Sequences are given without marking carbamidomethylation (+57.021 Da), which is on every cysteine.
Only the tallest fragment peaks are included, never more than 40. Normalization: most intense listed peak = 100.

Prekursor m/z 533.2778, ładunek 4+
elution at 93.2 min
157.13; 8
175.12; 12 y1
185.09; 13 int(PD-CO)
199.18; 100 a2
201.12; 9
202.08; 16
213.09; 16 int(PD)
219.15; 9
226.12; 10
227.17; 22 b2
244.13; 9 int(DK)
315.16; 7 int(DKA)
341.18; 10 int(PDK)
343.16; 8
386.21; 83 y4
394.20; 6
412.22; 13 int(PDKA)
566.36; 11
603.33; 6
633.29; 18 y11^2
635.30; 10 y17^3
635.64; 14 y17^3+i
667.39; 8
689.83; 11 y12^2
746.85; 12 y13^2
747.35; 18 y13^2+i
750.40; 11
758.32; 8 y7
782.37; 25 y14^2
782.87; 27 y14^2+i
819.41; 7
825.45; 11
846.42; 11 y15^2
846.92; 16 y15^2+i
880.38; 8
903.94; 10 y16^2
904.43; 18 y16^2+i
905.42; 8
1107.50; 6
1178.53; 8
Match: LIPDKANLGFRFPCDGPGR (0.99)
Theoretical neutral mass: 2129.0840 Da | Precursor error: -0.9 ppm | Matched intensity: 76% | Bond coverage: 10 of 18 | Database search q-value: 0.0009

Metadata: Proteins were proteolysed with trypsin. MS used: Q Exactive.